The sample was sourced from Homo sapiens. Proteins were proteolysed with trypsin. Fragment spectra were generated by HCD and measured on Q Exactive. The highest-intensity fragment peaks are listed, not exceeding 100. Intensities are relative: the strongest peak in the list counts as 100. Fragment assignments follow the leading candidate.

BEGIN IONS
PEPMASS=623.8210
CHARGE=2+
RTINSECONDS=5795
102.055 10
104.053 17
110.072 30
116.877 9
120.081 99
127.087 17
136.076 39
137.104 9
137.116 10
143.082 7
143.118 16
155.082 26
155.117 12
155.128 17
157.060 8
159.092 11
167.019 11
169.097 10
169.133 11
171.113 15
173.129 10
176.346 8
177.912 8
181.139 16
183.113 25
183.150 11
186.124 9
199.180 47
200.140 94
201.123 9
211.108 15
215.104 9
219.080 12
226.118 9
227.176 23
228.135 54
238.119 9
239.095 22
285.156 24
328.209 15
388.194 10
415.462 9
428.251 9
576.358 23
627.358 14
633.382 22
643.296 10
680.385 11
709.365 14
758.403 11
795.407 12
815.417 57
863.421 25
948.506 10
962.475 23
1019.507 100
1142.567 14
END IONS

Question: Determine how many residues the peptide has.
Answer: 11 residues.

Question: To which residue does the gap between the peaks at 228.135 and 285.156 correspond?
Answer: The difference is 57.021, which corresponds to glycine (G), residue mass 57.021.

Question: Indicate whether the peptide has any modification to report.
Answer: Yes, the following: a heavy SILAC label on R11.

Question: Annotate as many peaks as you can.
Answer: y1 = 181.14 | y2 = 328.21 | y5 = 627.36 | y6 = 758.40 | y7 = 815.42 | y8 = 962.48 | y9 = 1019.51 | b2 = 228.14 | b3 = 285.16 | b2-17 = 211.11 | a2 = 200.14 | int(LG-28) = 143.12 | int(LG) = 171.11 | Imm-E = 102.06 | Imm-M = 104.05 | Imm-F = 120.08

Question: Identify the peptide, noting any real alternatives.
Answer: NLGFGMGIEFR(+6)
Match probability: 0.99

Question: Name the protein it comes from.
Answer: FACT complex subunit SPT16 (SUPT16H, Q9Y5B9), residues 347 to 357.